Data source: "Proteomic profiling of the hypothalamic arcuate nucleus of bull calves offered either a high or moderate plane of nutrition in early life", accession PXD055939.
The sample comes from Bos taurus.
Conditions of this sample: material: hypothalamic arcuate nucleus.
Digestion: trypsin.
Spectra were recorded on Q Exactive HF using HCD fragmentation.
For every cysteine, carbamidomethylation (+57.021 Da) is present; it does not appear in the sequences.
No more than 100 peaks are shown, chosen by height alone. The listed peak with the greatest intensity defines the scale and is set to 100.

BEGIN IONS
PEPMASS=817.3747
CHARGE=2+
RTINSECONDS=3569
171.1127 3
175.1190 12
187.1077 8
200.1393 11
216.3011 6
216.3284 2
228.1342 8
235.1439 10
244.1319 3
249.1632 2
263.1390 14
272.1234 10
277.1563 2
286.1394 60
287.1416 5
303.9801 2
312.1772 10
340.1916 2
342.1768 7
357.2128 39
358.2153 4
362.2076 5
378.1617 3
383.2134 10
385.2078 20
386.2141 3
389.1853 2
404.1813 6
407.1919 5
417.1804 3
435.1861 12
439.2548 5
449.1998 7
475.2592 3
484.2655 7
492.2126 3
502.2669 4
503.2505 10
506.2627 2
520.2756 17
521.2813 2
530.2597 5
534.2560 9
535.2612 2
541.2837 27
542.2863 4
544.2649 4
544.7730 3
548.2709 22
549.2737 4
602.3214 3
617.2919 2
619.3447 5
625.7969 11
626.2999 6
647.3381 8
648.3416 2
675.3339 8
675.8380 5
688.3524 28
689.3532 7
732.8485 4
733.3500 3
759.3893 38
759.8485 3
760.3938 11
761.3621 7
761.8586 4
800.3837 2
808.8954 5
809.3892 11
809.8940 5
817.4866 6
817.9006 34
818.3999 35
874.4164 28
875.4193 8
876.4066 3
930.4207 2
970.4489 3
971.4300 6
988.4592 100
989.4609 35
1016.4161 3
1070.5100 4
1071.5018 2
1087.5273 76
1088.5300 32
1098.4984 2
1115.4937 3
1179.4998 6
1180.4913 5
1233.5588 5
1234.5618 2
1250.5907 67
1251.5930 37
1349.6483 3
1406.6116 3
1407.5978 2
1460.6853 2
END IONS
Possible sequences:
1) NINIYTYDDM(+15.99)EVK - 90%
Modified residues: oxidation on M10
Formula: C71H108N16O26S
Matched intensity: 7%
Bonds covered: 4 of 12
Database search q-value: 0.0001
Source protein: Stathmin (STMN2, Q3MHJ8)
Location: 31-43
Species: Bos taurus
Measured neutral mass: 1632.735 Da
Stretches of unproven order: N1-I2, T6-K13
Peak assignments: a2 = 200.1393 | b2 = 228.1342 | b3 = 342.1768 | y3-H2O = 357.2128 | y3-H2O isotope = 358.2153 | y8 = 1016.4161 | y9-CH4SO = 1115.4937 | y9 = 1179.4998 | y11 = 1406.6116
Looks chimeric with: LGDVYVNDAFGTAHR/2 at m/z 817.90, with b2 = 171.1127 | y1 = 175.1190 | b3 = 286.1394 | y2 = 312.1772 | y3 = 383.2134 | b4 = 385.2078 | y4 = 484.2655 | y5 = 541.2837 | b5 = 548.2709 | b6 = 647.3381 | y6 = 688.3524 | y7 = 759.3893 | y8 = 874.4164 | b8 = 876.4066 | y9 = 988.4592 | y10 = 1087.5273 | y11 = 1250.5907 | b14 = 1460.6853